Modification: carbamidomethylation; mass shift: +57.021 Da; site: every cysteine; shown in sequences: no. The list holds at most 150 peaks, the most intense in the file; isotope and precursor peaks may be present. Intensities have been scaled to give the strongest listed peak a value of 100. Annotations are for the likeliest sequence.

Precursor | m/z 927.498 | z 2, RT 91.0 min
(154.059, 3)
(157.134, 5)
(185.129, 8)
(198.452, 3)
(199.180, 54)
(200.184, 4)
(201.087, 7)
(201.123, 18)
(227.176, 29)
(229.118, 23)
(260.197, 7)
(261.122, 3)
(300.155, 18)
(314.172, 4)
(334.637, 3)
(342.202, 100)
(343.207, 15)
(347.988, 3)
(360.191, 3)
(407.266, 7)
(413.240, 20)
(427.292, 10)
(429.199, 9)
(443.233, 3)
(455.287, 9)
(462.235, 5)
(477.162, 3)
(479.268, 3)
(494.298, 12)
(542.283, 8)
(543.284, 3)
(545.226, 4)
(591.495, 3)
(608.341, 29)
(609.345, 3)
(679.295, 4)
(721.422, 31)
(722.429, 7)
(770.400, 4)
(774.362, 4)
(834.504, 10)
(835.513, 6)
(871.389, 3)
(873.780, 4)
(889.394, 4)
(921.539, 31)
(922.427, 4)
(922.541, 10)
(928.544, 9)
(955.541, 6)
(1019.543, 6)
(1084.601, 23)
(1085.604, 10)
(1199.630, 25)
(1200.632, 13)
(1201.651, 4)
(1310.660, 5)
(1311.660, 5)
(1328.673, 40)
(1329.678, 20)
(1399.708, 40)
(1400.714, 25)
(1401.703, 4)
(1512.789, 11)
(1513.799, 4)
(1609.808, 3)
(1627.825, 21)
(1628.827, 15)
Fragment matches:
260.197: y2 +LK
407.266: y3 +F
494.298: y4 +S
608.341: y5 +N
721.422: y6 +I
834.504: y7 +I
921.539: y8 +S
1084.601: y9 +Y
1199.630: y10 +D
1328.673: y11 +E
1399.708: y12 +A
1512.789: y13 +L
1627.825: y14 +D
227.176: b2 +II
342.202: b3 +D
455.287: b4 +L
770.400: b7 +AED
1310.660: y11-H2O
1311.660: y11-NH3
1609.808: y14-H2O
199.180: a2
427.292: a4
157.134: int. LA-CO
185.129: int. LA
201.087: int. AE
201.123: int. SI
229.118: int. ID
300.155: int. DLA
314.172: int. LAE
413.240: int. IDLA
429.199: int. DLAE
462.235: int. INSF
200.184: a2 isotope
343.207: b3 isotope
609.345: y5 isotope
722.429: y6 isotope
835.513: y7 isotope
922.541: y8 isotope
1085.604: y9 isotope
1200.632: y10 isotope
1329.678: y11 isotope
1400.714: y12 isotope
1513.799: y13 isotope
1628.827: y14 isotope
First choice: IIDLAEDYSIINSFLK
Confidence: 0.99
Runners-up: none close
Molecular formula: C86H136N18O27
Calculated mass: 1852.9822 Da
Share of listed intensity explained: 89%
Bond coverage: 13 of 15
Protein's organism: Entamoeba histolytica

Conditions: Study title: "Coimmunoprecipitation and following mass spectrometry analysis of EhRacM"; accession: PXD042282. The specimen is from Entamoeba histolytica HM-1:IMSS. Recorded for this sample: strain: HM-1:IMSS; material: trophozoites; genotype: HA-EhRacM overexpression; treatment: DSP crosslinking; medium: BIS medium; extract: anti-HA co-immunoprecipitation eluate. Proteolysis was carried out with trypsin. These spectra were measured on Orbitrap Fusion Lumos.